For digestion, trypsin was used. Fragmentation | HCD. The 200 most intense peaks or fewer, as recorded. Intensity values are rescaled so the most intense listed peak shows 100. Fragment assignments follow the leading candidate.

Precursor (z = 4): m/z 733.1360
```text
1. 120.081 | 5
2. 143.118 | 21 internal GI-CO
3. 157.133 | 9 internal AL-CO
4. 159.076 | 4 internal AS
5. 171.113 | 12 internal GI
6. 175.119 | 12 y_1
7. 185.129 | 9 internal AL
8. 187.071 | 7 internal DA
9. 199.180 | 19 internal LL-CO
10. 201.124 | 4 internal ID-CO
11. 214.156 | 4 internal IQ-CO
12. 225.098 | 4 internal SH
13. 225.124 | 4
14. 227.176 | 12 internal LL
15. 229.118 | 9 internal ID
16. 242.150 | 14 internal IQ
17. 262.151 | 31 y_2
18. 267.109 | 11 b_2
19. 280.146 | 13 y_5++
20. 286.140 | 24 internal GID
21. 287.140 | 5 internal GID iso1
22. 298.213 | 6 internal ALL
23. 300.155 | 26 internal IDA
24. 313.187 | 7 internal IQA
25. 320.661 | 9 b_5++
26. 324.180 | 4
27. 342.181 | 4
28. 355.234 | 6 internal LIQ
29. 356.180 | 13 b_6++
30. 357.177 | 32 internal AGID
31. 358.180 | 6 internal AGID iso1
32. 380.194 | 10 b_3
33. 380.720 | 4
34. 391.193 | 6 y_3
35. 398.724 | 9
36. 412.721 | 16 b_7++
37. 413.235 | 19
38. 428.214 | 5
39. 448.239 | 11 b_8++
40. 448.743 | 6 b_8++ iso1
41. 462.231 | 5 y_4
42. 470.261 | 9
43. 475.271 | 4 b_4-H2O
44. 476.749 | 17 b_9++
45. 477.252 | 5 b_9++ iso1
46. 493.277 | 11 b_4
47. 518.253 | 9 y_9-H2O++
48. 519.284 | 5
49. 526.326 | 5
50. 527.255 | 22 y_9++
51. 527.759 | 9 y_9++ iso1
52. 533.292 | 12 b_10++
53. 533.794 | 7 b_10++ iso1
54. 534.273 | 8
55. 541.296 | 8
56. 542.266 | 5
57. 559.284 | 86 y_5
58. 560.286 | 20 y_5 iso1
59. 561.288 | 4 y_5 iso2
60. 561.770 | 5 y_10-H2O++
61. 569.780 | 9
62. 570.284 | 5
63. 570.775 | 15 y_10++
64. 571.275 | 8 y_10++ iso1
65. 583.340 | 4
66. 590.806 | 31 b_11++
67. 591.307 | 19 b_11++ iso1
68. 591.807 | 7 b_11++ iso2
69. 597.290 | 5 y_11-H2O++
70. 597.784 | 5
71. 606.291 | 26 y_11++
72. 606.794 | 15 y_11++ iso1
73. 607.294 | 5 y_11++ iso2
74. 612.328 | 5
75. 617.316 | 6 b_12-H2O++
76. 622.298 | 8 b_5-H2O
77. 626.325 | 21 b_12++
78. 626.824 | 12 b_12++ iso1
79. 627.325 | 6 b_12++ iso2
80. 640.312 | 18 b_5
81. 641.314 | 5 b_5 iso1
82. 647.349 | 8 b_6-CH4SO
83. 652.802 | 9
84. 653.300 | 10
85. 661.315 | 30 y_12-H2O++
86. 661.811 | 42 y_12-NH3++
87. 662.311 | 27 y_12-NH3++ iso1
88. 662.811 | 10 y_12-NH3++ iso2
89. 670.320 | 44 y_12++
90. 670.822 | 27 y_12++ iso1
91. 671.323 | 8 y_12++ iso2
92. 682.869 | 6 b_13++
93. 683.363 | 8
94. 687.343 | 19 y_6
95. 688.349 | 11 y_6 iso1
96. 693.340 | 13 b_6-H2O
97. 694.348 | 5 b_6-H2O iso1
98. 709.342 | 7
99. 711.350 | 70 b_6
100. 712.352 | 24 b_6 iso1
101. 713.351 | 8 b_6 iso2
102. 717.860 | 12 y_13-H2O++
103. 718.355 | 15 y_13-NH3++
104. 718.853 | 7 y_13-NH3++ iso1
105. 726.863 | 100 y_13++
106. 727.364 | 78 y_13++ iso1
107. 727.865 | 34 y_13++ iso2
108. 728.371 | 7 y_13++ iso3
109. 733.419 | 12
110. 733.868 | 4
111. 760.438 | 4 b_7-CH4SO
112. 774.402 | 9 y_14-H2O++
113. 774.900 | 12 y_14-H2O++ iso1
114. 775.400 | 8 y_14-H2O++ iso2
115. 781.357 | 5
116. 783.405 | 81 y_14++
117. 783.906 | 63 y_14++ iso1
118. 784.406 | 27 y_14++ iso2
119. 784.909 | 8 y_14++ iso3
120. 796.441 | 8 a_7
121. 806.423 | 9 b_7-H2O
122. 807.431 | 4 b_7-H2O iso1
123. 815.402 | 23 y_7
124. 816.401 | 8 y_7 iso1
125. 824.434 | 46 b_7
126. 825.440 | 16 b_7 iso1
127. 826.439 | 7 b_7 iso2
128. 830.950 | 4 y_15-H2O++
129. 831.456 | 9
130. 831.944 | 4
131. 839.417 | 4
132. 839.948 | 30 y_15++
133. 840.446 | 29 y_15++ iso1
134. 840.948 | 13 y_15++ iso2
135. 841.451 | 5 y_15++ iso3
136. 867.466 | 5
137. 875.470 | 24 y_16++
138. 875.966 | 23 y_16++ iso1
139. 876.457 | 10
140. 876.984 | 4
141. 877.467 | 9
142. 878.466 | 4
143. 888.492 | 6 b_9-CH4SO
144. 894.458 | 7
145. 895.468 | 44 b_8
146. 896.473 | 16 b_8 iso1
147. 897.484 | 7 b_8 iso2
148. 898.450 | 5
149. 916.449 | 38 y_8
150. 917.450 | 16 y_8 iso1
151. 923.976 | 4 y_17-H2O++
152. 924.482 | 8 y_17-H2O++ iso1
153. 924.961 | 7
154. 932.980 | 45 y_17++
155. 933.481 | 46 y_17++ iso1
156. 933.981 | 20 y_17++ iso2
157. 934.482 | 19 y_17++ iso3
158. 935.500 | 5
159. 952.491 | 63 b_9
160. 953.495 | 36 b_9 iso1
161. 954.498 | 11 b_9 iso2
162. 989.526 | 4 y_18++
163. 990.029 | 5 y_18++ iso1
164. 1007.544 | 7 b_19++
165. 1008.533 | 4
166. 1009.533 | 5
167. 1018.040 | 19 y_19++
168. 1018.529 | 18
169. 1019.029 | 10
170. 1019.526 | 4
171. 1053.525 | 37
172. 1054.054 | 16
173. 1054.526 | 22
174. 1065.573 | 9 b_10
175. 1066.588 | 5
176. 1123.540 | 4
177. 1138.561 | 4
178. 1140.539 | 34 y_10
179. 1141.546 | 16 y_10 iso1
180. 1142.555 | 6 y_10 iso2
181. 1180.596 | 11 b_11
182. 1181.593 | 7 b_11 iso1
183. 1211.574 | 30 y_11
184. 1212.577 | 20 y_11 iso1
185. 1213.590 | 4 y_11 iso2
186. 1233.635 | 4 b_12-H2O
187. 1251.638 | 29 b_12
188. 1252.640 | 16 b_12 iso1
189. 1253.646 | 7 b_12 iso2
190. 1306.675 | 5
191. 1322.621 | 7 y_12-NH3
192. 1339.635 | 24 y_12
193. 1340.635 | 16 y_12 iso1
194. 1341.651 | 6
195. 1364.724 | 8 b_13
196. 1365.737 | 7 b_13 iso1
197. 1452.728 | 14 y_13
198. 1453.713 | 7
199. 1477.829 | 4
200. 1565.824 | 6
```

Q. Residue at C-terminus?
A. The residue is arginine (R).

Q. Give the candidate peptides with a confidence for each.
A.
#1 EHLLM(+15.99)ALAGIDALLIQASHTQQPAESR	highly likely, 90%
#2 HELLM(+15.99)ALAGIDALLIQASHTQQPAESR	less likely, 5%
The peaks leave doubt about the order of one residue pair.